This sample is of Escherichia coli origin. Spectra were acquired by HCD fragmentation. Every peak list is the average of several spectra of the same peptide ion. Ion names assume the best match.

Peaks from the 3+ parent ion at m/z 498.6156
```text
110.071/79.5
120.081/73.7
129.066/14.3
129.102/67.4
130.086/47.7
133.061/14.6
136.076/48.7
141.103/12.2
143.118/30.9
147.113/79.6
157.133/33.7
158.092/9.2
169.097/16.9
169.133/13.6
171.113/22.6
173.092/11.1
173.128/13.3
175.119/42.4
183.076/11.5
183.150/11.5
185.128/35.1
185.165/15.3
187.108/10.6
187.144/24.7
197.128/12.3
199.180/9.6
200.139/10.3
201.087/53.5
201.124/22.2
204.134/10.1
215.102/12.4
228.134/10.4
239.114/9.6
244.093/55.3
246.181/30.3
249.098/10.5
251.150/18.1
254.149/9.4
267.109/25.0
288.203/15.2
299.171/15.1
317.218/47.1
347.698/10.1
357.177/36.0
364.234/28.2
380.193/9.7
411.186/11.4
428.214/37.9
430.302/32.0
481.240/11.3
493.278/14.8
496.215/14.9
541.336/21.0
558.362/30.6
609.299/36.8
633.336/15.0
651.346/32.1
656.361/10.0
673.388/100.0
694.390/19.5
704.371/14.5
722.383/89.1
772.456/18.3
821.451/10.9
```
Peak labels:
  110.071 imm H
  129.066 internal GA
  129.102 y1-H2O
  130.086 y1-NH3
  143.118 internal AV-CO
  147.113 y1
  157.133 internal IA-CO
  171.113 internal AV
  185.128 internal IA
  187.108 internal VD-CO
  199.180 a2
  215.102 internal VD
  228.134 internal GAV
  239.114 internal HE-CO
  244.093 internal DQ
  246.181 y2
  249.098 internal HE-H2O
  251.150 internal LH
  267.109 internal HE
  317.218 y3
  357.177 internal DQI
  364.234 b3
  380.193 internal LHE
  428.214 internal DQIA
  430.302 y4
  481.240 internal LHET
  493.278 b4
  541.336 y5-NH3
  558.362 y5
  633.336 b6-H2O
  651.346 b6
  656.361 y6-NH3
  673.388 y6
  694.390 a7
  704.371 b7-H2O
  722.383 b7
  772.456 y7
  821.451 b8
Top hit: ILHETGAVDQIAVK
How sure: confident
Mods: none
Calculated monoisotopic mass: 1492.8249 Da
Intensity explained: 69%
Taxon: Escherichia coli
Residues the ladder does not order: I1-H3, T5-G6